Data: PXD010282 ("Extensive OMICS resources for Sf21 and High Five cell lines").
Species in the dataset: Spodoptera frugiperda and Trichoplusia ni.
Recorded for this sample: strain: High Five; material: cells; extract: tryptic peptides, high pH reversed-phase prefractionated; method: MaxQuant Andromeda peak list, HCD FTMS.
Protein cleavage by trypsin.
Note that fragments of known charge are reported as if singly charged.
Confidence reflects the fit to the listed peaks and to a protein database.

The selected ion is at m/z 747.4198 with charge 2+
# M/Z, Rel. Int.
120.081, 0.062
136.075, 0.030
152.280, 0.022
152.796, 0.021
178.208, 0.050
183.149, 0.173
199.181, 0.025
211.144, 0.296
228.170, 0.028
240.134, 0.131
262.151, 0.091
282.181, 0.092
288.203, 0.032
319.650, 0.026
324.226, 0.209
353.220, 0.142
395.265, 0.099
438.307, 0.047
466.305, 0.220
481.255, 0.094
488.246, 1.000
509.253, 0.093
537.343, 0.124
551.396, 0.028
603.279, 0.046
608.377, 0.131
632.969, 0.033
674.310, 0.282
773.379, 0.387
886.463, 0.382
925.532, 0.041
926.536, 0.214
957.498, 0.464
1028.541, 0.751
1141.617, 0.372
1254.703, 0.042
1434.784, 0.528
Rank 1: AAPLLAALVADPESR
Estimated confidence: 99%
Lower-ranked matches: none in contention
PTMs: none
Explained intensity: 80%
Backbone bonds with an ion: 10 of 14
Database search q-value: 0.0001
Order not fixed by the main ion series: A1-P3, P12-E13, S14-R15
Ions assigned:
ion	m/z
internal PL-28	183.15
internal PL	211.14
b3	240.13
y2	262.15
internal APL	282.18
internal PLL	324.23
b4	353.22
internal APLL	395.27
a5	438.31
b5	466.31
y4	488.25
b6	537.34
y5	603.28
b7	608.38
y6	674.31
y7	773.38
y8	886.46
y9	957.50
y10	1028.54
y11	1141.62
y12	1254.70